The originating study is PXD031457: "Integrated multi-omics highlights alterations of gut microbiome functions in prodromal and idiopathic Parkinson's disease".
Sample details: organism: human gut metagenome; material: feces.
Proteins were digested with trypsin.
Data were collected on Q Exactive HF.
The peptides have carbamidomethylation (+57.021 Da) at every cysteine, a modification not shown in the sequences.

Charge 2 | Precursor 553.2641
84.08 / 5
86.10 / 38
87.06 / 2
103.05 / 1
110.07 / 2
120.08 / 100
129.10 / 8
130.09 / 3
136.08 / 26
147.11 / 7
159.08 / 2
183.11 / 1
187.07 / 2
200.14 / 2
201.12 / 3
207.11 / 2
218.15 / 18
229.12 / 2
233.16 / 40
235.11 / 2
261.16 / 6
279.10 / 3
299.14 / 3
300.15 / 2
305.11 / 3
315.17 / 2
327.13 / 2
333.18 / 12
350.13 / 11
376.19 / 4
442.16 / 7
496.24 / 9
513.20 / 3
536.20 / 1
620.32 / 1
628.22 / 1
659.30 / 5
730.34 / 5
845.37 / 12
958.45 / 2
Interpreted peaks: 147.11 y1 +K; 218.15 y2 +A; 333.18 y3 +D; 496.24 y4 +Y; 659.30 y5 +Y; 730.34 y6 +A; 845.37 y7 +N[Deamidated]; 958.45 y8 +L; 261.16 b2 +FL; 376.19 b3 +N[Deamidated]; 129.10 y1-H2O; 130.09 y1-NH3; 200.14 y2-H2O; 201.12 y2-NH3; 315.17 y3-H2O; 233.16 a2; 159.08 internal N[Deamidated]A-CO; 187.07 internal N[Deamidated]A; 207.11 internal AY-CO; 229.12 internal LN[Deamidated]; 235.11 internal AY; 279.10 internal YD; 299.14 internal YY-CO; 300.15 internal LN[Deamidated]A; 327.13 internal YY; 350.13 internal N[Deamidated]AY; 442.16 internal YYD; 513.20 internal N[Deamidated]AYY; 84.08 imm. K-NH3; 86.10 imm. L/I; 120.08 imm. F; 136.08 imm. Y
Candidate: FLN[Deamidated]AYYDAK, very high, 99%
Molecular formula: C53H72N10O16
Neutral mass: 1104.514 Da
Residues whose order the peaks leave open: none